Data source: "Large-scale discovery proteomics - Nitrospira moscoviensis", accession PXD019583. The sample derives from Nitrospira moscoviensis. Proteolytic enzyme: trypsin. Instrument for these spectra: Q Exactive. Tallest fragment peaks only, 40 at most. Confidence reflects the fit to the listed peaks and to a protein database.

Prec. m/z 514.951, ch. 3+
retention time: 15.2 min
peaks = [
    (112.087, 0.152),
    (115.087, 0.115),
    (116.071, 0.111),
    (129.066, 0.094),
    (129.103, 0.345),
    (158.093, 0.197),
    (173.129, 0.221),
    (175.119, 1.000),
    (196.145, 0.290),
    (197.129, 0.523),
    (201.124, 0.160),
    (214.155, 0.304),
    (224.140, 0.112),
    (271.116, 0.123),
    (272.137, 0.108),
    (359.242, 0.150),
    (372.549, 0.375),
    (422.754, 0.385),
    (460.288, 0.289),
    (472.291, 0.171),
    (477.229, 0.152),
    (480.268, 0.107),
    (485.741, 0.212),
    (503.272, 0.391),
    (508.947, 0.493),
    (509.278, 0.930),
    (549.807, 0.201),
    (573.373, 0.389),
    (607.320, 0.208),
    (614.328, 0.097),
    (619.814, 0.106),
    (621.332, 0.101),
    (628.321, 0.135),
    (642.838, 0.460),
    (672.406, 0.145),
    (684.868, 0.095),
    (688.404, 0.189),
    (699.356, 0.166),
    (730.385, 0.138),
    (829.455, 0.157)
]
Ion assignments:
ion	m/z
y1 +R	175.119
y3 +AL	359.242
y4 +T	460.288
y5 +L	573.373
y6 +D	688.404
y7++ +R	422.754
y8++ +D	480.268
b8++	485.741
b11++ +LTA	628.321
b12++ +L	684.868
y1-NH3	158.093
y9-NH3++	549.807
y10-NH3++	607.320
y11-NH3++	642.838
b2-H2O	224.140
b8-NH3++	477.229
b11-NH3++	619.814
a2	214.155
prec-H2O+++	508.947
prec-NH3+++	509.278
int(DR)	272.137
imm R-NH3	112.087
Best match: QLADRDRDLTALR [99%]
Theoretical neutral mass: 1541.8274 Da; Matched intensity: 63%; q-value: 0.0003; Species: Nitrospira moscoviensis; Residues whose order the peaks leave open: Q1-R5